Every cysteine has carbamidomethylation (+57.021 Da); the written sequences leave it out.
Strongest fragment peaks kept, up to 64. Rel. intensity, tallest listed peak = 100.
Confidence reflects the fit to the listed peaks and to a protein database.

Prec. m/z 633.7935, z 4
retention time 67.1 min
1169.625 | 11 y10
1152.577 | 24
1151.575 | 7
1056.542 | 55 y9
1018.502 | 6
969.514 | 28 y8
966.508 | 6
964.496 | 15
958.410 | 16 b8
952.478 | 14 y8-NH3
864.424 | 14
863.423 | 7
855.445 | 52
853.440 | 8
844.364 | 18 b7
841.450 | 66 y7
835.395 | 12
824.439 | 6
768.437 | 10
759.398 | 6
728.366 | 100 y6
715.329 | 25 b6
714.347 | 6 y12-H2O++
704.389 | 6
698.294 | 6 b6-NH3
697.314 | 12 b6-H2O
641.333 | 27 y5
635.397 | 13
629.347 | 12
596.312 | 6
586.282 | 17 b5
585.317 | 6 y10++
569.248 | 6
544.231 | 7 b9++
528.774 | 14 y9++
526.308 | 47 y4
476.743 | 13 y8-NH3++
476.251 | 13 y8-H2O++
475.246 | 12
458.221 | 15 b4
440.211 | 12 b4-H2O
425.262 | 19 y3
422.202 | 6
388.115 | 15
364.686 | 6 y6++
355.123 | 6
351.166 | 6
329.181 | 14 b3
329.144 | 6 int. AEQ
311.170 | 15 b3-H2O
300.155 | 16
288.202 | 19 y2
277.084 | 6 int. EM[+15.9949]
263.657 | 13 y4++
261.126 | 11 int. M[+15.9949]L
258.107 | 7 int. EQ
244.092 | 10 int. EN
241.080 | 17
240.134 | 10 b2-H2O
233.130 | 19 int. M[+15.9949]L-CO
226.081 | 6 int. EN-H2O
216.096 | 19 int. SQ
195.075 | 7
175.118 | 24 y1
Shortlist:
* KEAEQEENEEM[+15.9949]LSQLSDTHLR (firm)
Theoretical neutral mass: 2531.1446 Da; Error: +0.1 ppm; Intensity explained: 71%; Backbone bonds with an ion: 17 of 20; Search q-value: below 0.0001; Order not fixed by the main ion series: K1-A3, E10-M11

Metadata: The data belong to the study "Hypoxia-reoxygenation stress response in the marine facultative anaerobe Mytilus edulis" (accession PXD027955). The sample was obtained from Mytilus edulis. The protease here was trypsin. MS used: Q Exactive.